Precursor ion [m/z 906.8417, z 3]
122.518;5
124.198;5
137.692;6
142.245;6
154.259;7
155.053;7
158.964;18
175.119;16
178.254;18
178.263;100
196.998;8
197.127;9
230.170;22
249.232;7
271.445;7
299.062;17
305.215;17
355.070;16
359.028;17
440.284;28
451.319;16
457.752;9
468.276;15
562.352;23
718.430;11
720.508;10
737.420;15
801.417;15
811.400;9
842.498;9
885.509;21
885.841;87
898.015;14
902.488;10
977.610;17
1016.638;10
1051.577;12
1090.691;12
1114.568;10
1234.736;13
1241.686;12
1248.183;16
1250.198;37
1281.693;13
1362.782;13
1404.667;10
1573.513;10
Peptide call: [TMTpro]-YM[Oxidation]SVIAELEQSGLGAELK[TMTpro]R (very high, 99%)
Precursor error: +4.2 ppm
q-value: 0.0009
Source protein: ATP synthase mitochondrial F1 complex assembly factor 1 (Atpaf1, Q811I0)
Residues: 299-317
Species: Mus musculus
Observed mass: 2717.503 Da
Residues the ladder does not order: M2-V4, I5-E7, L8-E9, S11-G12, G14-E16, L17-K18
Peak labels:
y1 175.119
intact tag 305.215
a1 440.284
b1 468.276
y3 720.508
y11-18^2+ 737.420
b4 801.417
precursor-64^3+ 885.509
y6 977.610
y7 1090.691
b7 1114.568
y9 1234.736
y10 1362.782

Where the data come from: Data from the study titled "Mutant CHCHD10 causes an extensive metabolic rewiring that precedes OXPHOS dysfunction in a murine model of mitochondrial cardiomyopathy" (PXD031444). The biological source of the sample is Mus musculus. Conditions of this sample: material: heart. The peptides result from digestion with trypsin. Instrument and fragmentation method: Orbitrap Fusion Lumos, HCD.